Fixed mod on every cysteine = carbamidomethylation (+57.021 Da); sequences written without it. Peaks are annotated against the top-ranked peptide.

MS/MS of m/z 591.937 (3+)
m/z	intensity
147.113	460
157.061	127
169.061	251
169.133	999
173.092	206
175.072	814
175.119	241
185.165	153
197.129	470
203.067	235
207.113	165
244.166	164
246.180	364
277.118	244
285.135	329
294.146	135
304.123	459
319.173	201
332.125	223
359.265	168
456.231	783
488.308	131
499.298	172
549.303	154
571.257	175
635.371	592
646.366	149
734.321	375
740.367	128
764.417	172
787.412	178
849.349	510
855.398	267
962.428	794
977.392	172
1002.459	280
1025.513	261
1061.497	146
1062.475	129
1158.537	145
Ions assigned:
147.113: y1
246.180: y2
359.265: y3
488.308: y4
635.371: y5
764.417: y6
1025.513: y9
169.061: b2-H2O
332.125: b3-H2O
Suggested sequence: EGYDFHSSSEFEIVK
Probability correct: 0.99
Mods: none
Chemical formula: C80H112N18O28
Calculated mass: 1772.7893 Da
Matched intensity: 22%
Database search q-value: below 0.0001
Taxon: Bos taurus
Another precursor seems to contribute: DSFDDRGPSLNPVLDYDHGSR (4+), giving y1 175.119, b2 203.067, y3 319.173, y4 456.231, y5 571.257, y6 734.321, y7 849.349, y8 962.428, b9 977.392, y9 1061.497

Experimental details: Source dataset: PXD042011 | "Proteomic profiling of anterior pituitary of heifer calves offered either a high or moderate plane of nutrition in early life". Origin (species): Bos taurus. Recorded for this sample: material: anterior pituitary; time: 21 weeks of age. Protein digestion was performed with trypsin. Spectra were recorded on Q Exactive HF using HCD fragmentation.